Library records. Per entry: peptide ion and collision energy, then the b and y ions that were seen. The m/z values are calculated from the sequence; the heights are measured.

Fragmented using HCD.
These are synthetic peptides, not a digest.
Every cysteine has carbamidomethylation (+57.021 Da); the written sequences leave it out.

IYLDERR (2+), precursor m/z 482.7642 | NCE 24
(175.119,83) (y1);
(277.155,90) (b2);
(288.148,27) (y4 2+);
(331.220,70) (y2);
(344.690,66) (y5 2+);
(390.239,9) (b3);
(426.222,100) (y6 2+);
(460.263,61) (y3);
(505.266,31) (b4);
(575.290,22) (y4);
(634.308,15) (b5);
(688.374,47) (y5);
(790.409,42) (b6)

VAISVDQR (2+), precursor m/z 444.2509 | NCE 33
(171.113,34) (b2);
(175.119,14) (y1);
(284.197,2) (b3);
(303.178,85) (y2);
(359.198,1) (y6 2+);
(418.204,10) (y3);
(517.273,18) (y4);
(604.305,100) (y5);
(717.389,57) (y6);
(788.426,33) (y7)

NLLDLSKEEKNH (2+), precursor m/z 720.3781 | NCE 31
(156.077,100) (y1);
(228.134,42) (b2);
(270.120,14) (y2);
(341.218,14) (b3);
(398.215,5) (y3);
(456.245,18) (b4);
(492.759,5) (y8 2+);
(527.257,5) (y4);
(550.273,9) (y9 2+);
(569.329,3) (b5);
(606.815,31) (y10 2+);
(656.300,9) (y5);
(663.357,10) (y11 2+);
(784.395,11) (y6);
(871.427,22) (y7);
(984.511,13) (y8);
(1042.542,6) (b9);
(1099.538,28) (y9);
(1170.636,9) (b10);
(1212.622,18) (y10);
(1284.679,8) (b11)

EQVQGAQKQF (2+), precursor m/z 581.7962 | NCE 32
(166.086,24) (y1);
(258.108,100) (b2);
(294.145,35) (y2);
(311.171,29) (y5 2+);
(357.177,16) (b3);
(422.240,37) (y3);
(485.235,7) (b4);
(550.298,20) (y4);
(621.336,9) (y5);
(678.357,52) (y6);
(806.416,17) (y7);
(905.484,43) (y8)